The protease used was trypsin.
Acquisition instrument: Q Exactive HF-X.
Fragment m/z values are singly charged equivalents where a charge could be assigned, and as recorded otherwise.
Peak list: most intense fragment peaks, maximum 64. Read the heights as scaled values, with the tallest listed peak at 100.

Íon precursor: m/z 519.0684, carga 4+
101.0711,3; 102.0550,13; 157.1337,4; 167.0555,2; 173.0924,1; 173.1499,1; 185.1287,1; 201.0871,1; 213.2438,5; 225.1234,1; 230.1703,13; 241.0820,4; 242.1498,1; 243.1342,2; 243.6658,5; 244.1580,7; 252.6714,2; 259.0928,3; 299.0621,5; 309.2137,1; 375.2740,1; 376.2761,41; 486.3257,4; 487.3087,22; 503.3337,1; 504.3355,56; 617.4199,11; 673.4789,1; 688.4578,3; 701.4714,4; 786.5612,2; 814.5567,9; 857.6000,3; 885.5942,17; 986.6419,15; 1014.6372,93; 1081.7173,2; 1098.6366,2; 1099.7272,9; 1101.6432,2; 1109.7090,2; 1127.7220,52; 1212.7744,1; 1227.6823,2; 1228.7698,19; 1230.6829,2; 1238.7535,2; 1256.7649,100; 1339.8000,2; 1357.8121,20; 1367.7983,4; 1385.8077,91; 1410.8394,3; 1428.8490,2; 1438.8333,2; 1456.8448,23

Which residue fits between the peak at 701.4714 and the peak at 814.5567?
The difference is 113.0853, which corresponds to leucine or isoleucine (L/I), residue mass 113.0841.

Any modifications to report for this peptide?
Yes, the following: a TMT 6/10/11-plex tag on the N-terminus, a TMT 6/10/11-plex tag on K2 and a TMT 6/10/11-plex tag on K12.

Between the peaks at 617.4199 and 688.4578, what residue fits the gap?
A residue mass of 71.0371, that of alanine (A), matches the observed gap of 71.0379.

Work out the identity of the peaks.
Q immonium (101.07), E immonium (102.06), internal-LA-CO (157.13), internal-AE-CO (173.09), internal-LA (185.13), internal-AE (201.09), internal-EL-H2O (225.12), cleaved tag (230.17), internal-EE-H2O (241.08), internal-LQ (242.15), internal-EL (243.13), y(2)-NH3^2+ (244.16), y(2)^2+ (252.67), internal-EE (259.09), y(3)^2+ (309.21), y(1) (376.28), y(2)-H2O (486.33), y(2)-NH3 (487.31), y(2) (504.34), y(3) (617.42), a(2) (673.48), y(4) (688.46), b(2) (701.47), a(3) (786.56), b(3) (814.56), a(4) (857.60), b(4) (885.59), a(5) (986.64), b(5) (1014.64), a(6) (1099.73), b(6)-H2O (1109.71), b(6) (1127.72), a(7) (1228.77), b(7)-H2O (1238.75), b(7) (1256.76), a(8) (1357.81), b(8)-H2O (1367.80), b(8) (1385.81), a(9) (1428.85), b(9)-H2O (1438.83), b(9) (1456.84)

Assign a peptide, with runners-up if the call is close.
(+229.16)-NK(+229.16)LAELEEALQK(+229.16), probability 99%

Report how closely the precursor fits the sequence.
The mass error is -0.2 ppm, as the calculated m/z is 519.0685.

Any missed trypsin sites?
1, after K2.

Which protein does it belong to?
Keratin, type II cytoskeletal 5 (KRT5, P13647), residues 430 to 441.

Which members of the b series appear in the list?
b2, b3, b4, b5, b6, b7, b8 and b9.